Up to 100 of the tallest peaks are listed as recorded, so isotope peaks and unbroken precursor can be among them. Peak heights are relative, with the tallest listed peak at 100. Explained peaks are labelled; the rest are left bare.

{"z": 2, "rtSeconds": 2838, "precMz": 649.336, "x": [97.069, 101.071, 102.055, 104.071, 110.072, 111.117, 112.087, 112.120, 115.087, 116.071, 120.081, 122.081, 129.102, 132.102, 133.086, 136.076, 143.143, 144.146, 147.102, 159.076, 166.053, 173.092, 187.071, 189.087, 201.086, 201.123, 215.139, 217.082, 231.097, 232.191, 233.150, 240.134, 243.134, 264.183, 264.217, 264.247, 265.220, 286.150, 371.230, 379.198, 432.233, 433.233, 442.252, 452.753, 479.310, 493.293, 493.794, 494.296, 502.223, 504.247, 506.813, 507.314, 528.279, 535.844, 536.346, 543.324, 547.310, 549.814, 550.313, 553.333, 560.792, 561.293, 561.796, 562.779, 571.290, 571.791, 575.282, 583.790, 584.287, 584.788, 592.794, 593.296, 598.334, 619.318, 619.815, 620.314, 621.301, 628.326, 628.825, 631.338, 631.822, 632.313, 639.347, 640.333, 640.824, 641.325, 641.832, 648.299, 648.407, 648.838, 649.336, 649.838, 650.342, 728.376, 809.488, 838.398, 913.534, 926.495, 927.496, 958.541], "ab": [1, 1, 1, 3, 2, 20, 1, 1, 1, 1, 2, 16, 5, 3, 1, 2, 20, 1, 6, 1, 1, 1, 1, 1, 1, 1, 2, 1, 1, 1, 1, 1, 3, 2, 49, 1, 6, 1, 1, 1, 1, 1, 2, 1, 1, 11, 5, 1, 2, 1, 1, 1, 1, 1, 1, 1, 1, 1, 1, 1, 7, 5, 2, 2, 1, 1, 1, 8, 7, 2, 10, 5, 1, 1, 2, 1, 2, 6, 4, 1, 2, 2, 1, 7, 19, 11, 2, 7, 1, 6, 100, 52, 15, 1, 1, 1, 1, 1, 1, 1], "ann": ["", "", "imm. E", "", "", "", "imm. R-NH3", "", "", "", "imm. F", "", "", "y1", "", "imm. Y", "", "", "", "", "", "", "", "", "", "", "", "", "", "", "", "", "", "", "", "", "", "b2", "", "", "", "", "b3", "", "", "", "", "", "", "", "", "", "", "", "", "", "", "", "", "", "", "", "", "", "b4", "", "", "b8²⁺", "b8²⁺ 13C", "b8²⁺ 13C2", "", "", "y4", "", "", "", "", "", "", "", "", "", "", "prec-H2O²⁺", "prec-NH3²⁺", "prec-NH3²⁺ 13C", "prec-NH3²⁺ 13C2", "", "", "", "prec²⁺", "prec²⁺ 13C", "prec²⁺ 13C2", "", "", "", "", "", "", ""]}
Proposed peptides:
- REREEFYRL (prob. 0.90)
Modified residues: none
Molecular formula: C57H88N18O17
Calculated monoisotopic mass: 1296.6575 Da
Share of listed intensity explained: 47%
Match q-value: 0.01
Protein match: V-type proton ATPase subunit D (ATP6V1D, Q9Y5K8)
Measured neutral mass: 1296.657 Da
Order not shown by the fragments: R1-E2, F6-R8

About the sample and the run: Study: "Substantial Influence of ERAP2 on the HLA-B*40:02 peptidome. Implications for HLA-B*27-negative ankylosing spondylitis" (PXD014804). The sample was taken from Homo sapiens. These are peptides measured without any protease digest. The instrument was Q Exactive, and the fragmentation method was HCD.